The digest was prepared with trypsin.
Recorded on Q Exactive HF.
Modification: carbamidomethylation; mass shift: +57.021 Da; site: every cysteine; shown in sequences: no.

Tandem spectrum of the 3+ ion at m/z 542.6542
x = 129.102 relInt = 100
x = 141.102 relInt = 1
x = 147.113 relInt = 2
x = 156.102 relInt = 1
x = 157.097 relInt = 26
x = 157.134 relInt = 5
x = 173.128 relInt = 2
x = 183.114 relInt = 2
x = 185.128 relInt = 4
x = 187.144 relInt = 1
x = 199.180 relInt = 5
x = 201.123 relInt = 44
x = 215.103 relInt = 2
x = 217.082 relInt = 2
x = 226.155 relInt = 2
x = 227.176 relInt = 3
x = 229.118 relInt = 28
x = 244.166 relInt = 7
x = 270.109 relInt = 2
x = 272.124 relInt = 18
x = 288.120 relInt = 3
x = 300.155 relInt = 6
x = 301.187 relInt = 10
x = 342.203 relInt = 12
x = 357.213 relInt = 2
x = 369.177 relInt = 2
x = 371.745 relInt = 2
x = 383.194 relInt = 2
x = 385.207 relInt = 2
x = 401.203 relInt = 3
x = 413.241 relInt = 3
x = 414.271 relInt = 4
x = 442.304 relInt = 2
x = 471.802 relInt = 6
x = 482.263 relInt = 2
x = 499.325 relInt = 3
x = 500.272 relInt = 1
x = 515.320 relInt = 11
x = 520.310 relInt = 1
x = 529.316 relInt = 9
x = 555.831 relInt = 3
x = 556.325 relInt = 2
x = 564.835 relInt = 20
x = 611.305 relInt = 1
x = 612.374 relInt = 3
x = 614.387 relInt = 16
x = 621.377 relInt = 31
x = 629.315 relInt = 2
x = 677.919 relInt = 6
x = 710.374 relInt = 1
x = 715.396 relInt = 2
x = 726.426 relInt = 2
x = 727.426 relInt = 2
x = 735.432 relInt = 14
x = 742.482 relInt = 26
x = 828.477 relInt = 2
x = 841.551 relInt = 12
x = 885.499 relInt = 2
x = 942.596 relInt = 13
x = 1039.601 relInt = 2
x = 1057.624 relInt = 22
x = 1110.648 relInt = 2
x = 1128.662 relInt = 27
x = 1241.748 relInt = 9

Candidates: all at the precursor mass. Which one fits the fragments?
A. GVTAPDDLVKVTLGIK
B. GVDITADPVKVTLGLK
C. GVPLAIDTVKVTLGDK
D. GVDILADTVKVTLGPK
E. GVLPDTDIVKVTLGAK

Candidate D, GVDILADTVKVTLGPK. A count of matched b and y ions gives 3 for A, 8 for B, 3 for C, 23 for D and 4 for E.

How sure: 99%
Peak assignments: {"a2": 129.102, "y1": 147.113, "b2": 157.097, "int. LA-CO": 157.134, "int. TV-CO": 173.128, "int. TV-H2O": 183.114, "int. LA": 185.128, "int. IL-CO": 199.180, "int. TV": 201.123, "int. VD": 215.103, "int. DT": 217.082, "y2-H2O": 226.155, "int. IL": 227.176, "int. DI": 229.118, "y2": 244.166, "int. ADT-H2O": 270.109, "b3": 272.124, "int. ADT": 288.120, "int. LAD": 300.155, "y3": 301.187, "int. DIL": 342.203, "a4": 357.213, "y7++": 371.745, "b4": 385.207, "int. LADT": 401.203, "int. DILA": 413.241, "y4": 414.271, "int. KVTL": 442.304, "y9++": 471.802, "y5": 515.320, "y10-H2O++": 520.310, "y10++": 529.316, "y11-H2O++": 555.831, "b11++": 556.325, "y11++": 564.835, "y12-H2O++": 612.374, "y6": 614.387, "y12++": 621.377, "y13++": 677.919, "y14-H2O++": 726.426, "y14++": 735.432, "y7": 742.482, "y8": 841.551, "y9": 942.596, "y10": 1057.624, "y11-H2O": 1110.648, "y11": 1128.662, "y12": 1241.748}